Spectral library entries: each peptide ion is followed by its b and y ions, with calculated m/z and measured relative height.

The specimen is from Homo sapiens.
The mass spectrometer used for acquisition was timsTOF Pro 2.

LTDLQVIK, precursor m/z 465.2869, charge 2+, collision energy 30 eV
- 260.197 / 999 y2
- 330.166 / 827 b3
- 487.324 / 999 y4
- 571.309 / 746 b5
- 600.408 / 620 y5
- 715.435 / 769 y6
- 816.483 / 678 y7

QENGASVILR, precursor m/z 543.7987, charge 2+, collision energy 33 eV
- 401.287 / 548 y3
- 587.388 / 999 y5
- 658.425 / 677 y6
- 715.446 / 870 y7
- 829.489 / 601 y8
- 958.532 / 354 y9

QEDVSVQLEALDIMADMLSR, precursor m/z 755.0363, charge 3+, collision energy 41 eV
- 559.236 / 622 b5
- 739.373 / 637 y13²⁺
- 786.363 / 579 b7
- 823.380 / 999 y7
- 896.453 / 854 y16²⁺
- 936.464 / 767 y8
- 1051.491 / 970 y9
- 1164.575 / 536 y10
- 1364.655 / 333 y12

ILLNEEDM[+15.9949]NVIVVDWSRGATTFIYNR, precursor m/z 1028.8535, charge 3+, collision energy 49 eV
- 454.302 / 700 b4
- 583.345 / 731 b5
- 712.388 / 608 b6
- 1129.573 / 731 y19²⁺
- 1136.568 / 999 b20²⁺
- 1187.086 / 773 y20²⁺
- 1187.091 / 484 b21²⁺
- 1251.608 / 505 y21²⁺
- 1316.129 / 618 y22²⁺
- 1317.168 / 906 b23²⁺
- 1373.151 / 206 y23²⁺
- 1399.714 / 443 b12
- 1429.693 / 814 y24²⁺

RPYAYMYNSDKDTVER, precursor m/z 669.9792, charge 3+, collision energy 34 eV
- 374.203 / 999 y6²⁺
- 403.230 / 452 y3
- 431.717 / 428 y7²⁺
- 473.218 / 470 b7²⁺
- 475.233 / 268 y8²⁺
- 488.262 / 494 b4
- 504.278 / 172 y4
- 530.239 / 291 b8²⁺
- 532.254 / 613 y9²⁺
- 573.755 / 595 b9²⁺
- 613.786 / 571 y10²⁺
- 619.305 / 357 y5
- 651.325 / 339 b5
- 747.400 / 172 y6
- 752.830 / 535 b12²⁺
- 782.365 / 399 b6
- 803.354 / 898 b13²⁺
- 862.427 / 725 y7
- 917.409 / 553 b15²⁺
- 926.415 / 375 y15²⁺
- 945.429 / 422 b7
- 949.458 / 375 y8
- 1059.472 / 107 b8
- 1063.501 / 125 y9
- 1146.504 / 488 b9
- 1226.565 / 422 y10
- 1261.531 / 232 b10